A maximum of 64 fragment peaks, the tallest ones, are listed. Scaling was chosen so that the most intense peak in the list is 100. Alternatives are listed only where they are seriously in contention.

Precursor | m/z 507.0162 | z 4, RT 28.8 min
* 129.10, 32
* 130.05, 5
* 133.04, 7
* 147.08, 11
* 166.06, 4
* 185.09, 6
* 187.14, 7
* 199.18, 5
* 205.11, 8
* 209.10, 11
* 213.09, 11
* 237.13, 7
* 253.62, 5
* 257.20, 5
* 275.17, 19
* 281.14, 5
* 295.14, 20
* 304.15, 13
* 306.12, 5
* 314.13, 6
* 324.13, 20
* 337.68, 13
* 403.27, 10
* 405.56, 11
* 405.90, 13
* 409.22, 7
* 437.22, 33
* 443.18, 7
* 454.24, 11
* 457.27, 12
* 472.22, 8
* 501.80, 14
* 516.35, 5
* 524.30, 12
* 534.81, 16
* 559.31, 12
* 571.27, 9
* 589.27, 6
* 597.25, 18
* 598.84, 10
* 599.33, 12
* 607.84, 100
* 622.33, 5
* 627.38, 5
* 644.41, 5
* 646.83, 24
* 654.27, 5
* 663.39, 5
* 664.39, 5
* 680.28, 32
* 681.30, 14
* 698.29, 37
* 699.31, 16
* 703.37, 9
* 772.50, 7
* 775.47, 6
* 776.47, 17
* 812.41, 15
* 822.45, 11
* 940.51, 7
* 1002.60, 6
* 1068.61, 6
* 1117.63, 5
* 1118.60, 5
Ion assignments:
mz,ion
147.08,y1
275.17,y2
403.27,y3
516.35,y4
644.41,y5
772.50,y6
1002.60,y8
501.80,y8^2
1117.63,y9
559.31,y9^2
607.84,y10^2
405.56,y10^3
664.39,y11^2
209.10,b2
324.13,b3
437.22,b4
597.25,b5
698.29,b6
130.05,y1-NH3
627.38,y5-NH3
598.84,y10-H2O^2
599.33,y10-NH3^2
306.12,b3-H2O
680.28,b6-H2O
409.22,a4
185.09,int PD-CO
213.09,int PD
257.20,int KK
314.13,int PDT
443.18,int PDTE
571.27,int PDTEK
133.04,C(cam) immonium
405.90,y10^3 13C
Best hit: HADIC[Carbamidomethyl]TLPDTEKQIKKQ
Estimated confidence: 0.99
PTMs: carbamidomethylation on C5
Chemical formula: C86H145N25O29S
Precursor mass error: -0.2 ppm
Bond coverage: 14 of 16
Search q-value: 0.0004
Source protein: Albumin (ALB, P02769)
Precursor neutral mass: 2024.036 Da
Order not fixed by the main ion series: H1-A2, T10-E11

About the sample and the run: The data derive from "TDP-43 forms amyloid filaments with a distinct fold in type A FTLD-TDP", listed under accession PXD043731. The sample was taken from Homo sapiens. Digestion was done with chymotrypsin. Instrument: Orbitrap Eclipse, HCD.